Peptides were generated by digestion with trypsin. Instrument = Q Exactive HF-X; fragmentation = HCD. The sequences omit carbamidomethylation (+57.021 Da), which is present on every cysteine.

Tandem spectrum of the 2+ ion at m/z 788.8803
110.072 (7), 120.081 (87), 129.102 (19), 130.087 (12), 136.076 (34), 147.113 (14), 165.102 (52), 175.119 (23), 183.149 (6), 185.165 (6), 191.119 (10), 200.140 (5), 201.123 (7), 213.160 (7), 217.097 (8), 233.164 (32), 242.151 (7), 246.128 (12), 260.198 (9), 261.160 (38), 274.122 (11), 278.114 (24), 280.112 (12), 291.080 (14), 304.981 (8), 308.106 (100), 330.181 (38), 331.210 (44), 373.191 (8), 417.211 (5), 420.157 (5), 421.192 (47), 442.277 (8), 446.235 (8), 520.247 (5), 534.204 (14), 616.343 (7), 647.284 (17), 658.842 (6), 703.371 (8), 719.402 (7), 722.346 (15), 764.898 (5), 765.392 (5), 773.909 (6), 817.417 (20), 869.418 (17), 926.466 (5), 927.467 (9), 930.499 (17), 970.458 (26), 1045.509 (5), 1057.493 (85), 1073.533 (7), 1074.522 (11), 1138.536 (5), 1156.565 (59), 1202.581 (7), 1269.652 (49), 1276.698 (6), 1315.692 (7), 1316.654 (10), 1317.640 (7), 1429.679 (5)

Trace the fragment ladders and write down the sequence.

The 2+ precursor at m/z 788.8803 corresponds to a neutral mass of 1575.746 Da.

From a start of water plus a proton (19.018), the y ions read from the C-terminal end:
y1 175.119: +156.101 = R
y ion 331.210: +156.091 = a gap, perhaps R, or G + V
y ion 446.235: +115.025 = D
y ion 722.346: +276.111 = a gap, perhaps E + F
y ion 869.418: +147.072 = F
y ion 970.458: +101.040 = T
y ion 1057.493: +87.035 = S
y ion 1156.565: +99.072 = V
y ion 1269.652: +113.087 = L/I
y ion 1429.679: +160.027 = C(+57.02)
MH+ - last y ion: 147.07 = F

With a proton (1.007) as the starting point, the b ladder from the N-terminus reads:
b2 308.106: +307.099 = a gap, perhaps C(+57.02) + F
b3 421.192: +113.086 = L/I

Result: FCLVSTF[276.111]D[156.091]R, incomplete where a mass is shown. L stands for leucine or isoleucine, which have the same mass.

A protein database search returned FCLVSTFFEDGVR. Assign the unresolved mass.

276.111 Da is FE, whose residues add up to 276.111.
156.091 Da is GV, whose residues add up to 156.090.
Whole peptide: calculated 1575.739 Da, measured 1575.746.

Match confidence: 99%
What each peak is:
120.081  F immonium
175.119  y1
185.165  internal LV-CO
213.160  internal LV
246.128  internal CL-CO
274.122  internal CL
280.112  a2
308.106  b2
331.210  y3
373.191  internal CLV
421.192  b3
446.235  y4
520.247  y9-H2O(2+)
722.346  y6
869.418  y7
970.458  y8
1057.493  y9
1138.536  y10-H2O
1156.565  y10
1269.652  y11
1429.679  y12